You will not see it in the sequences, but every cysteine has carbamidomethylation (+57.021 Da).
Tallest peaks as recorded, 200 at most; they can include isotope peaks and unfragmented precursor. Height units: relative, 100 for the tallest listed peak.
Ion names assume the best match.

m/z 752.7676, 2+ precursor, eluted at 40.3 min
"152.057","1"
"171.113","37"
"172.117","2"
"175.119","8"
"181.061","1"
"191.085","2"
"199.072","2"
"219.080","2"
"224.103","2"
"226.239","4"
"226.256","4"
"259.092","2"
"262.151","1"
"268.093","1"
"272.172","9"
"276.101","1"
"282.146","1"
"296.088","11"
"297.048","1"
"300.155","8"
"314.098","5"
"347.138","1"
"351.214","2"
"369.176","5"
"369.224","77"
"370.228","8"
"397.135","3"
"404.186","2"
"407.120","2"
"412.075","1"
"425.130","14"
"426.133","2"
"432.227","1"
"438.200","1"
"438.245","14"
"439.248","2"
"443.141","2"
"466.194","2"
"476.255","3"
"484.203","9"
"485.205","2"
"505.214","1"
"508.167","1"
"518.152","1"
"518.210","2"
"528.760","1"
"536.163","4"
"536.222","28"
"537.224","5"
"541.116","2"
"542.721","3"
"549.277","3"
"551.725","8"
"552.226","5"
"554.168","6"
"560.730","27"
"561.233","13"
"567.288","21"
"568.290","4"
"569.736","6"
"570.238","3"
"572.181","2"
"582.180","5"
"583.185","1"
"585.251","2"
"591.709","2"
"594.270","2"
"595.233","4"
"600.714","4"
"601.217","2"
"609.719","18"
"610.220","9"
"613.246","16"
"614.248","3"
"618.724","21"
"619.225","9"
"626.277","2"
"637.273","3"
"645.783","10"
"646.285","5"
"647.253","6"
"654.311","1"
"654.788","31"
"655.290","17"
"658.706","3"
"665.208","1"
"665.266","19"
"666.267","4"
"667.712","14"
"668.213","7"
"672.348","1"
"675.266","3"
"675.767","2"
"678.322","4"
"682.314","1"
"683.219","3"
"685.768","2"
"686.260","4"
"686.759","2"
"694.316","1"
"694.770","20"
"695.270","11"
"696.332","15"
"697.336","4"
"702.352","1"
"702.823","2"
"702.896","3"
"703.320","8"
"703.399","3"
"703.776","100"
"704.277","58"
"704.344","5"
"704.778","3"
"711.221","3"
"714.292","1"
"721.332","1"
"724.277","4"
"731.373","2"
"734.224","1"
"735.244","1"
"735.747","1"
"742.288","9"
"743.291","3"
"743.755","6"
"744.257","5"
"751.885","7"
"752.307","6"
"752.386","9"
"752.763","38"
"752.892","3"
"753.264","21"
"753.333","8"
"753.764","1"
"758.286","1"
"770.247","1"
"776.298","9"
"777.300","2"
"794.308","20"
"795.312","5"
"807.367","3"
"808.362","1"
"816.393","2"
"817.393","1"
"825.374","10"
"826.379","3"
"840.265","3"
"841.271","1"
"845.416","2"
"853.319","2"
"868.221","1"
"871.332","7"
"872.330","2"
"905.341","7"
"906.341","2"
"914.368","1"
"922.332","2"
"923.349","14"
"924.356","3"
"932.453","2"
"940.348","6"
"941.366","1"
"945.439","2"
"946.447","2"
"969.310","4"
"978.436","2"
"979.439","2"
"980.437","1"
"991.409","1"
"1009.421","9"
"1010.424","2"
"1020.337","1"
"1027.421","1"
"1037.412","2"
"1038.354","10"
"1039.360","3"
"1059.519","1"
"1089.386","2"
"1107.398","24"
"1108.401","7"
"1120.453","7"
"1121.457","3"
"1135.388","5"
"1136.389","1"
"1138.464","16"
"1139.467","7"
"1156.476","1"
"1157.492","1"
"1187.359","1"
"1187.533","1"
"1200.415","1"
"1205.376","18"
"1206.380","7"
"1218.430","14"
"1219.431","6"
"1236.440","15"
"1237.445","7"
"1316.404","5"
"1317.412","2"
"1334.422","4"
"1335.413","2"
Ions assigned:
m/z 175.12: y_1
m/z 272.17: y_2
m/z 369.22: y_3
m/z 536.22: y_4
m/z 665.27: y_5
m/z 794.31: y_6
m/z 923.35: y_7
m/z 1205.38: y_9
m/z 1334.42: y_10
m/z 667.71: y_10^2
m/z 171.11: b_2
m/z 300.16: b_3
m/z 582.18: b_5
m/z 711.22: b_6
m/z 840.27: b_7
m/z 969.31: b_8
m/z 351.21: y_3-H2O
m/z 438.25: y_4-H3PO4
m/z 518.21: y_4-H2O
m/z 567.29: y_5-H3PO4
m/z 647.25: y_5-H2O
m/z 696.33: y_6-H3PO4
m/z 776.30: y_6-H2O
m/z 825.37: y_7-H3PO4
m/z 905.34: y_7-H2O
m/z 1107.40: y_9-H3PO4
m/z 1187.36: y_9-H2O
m/z 1236.44: y_10-H3PO4
m/z 1316.40: y_10-H2O
m/z 618.72: y_10-H3PO4^2
m/z 658.71: y_10-H2O^2
m/z 675.27: y_11-H3PO4^2
m/z 282.15: b_3-H2O
m/z 369.18: b_4-H3PO4
m/z 484.20: b_5-H3PO4
m/z 613.25: b_6-H3PO4
m/z 742.29: b_7-H3PO4
m/z 871.33: b_8-H3PO4
m/z 1135.39: b_10-H3PO4
m/z 703.78: precursor-H3PO4^2
m/z 743.76: precursor-H2O^2
m/z 752.76: precursor^2
m/z 259.09: int EE
m/z 297.05: int ES(ph)
m/z 412.08: int ES(ph)D
m/z 541.12: int ES(ph)DE
m/z 172.12: b_2 M+1
m/z 370.23: y_3 M+1
m/z 439.25: y_4-H3PO4 M+1
m/z 485.21: b_5-H3PO4 M+1
m/z 537.22: y_4 M+1
m/z 568.29: y_5-H3PO4 M+1
m/z 583.19: b_5 M+1
m/z 614.25: b_6-H3PO4 M+1
m/z 619.23: y_10-H3PO4^2 M+1
m/z 666.27: y_5 M+1
m/z 668.21: y_10^2 M+1
m/z 675.77: y_11-H3PO4^2 M+1
m/z 697.34: y_6-H3PO4 M+1
m/z 704.28: precursor-H3PO4^2 M+1
m/z 704.78: precursor-H3PO4^2 M+2
m/z 743.29: b_7-H3PO4 M+1
m/z 744.26: precursor-H2O^2 M+1
m/z 753.26: precursor^2 M+1
m/z 753.76: precursor^2 M+2
m/z 777.30: y_6-H2O M+1
m/z 795.31: y_6 M+1
m/z 826.38: y_7-H3PO4 M+1
m/z 841.27: b_7 M+1
m/z 872.33: b_8-H3PO4 M+1
m/z 906.34: y_7-H2O M+1
m/z 924.36: y_7 M+1
m/z 1108.40: y_9-H3PO4 M+1
m/z 1136.39: b_10-H3PO4 M+1
m/z 1206.38: y_9 M+1
m/z 1237.45: y_10-H3PO4 M+1
m/z 1317.41: y_10-H2O M+1
Peptide call: GIES(ph)DEEES(ph)PPR - almost certain
Formula: C54H87N15O31P2
Theoretical neutral mass: 1503.5168 Da
Precursor error: +2.6 ppm
Intensity explained: 61%
Bonds covered: 9 of 11
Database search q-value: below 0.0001
Precursor neutral mass: 1503.521 Da

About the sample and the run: Sample organism: Arabidopsis thaliana. Sample details: strain: Col-0; genotype: wild type; material: root; treatment: abscisic acid (ABA); dose: 50 µM; time: 0 min; extract: phosphopeptide enrichment (HAMMOC). Proteolysis was carried out with trypsin. Data were collected with HCD fragmentation on Q Exactive.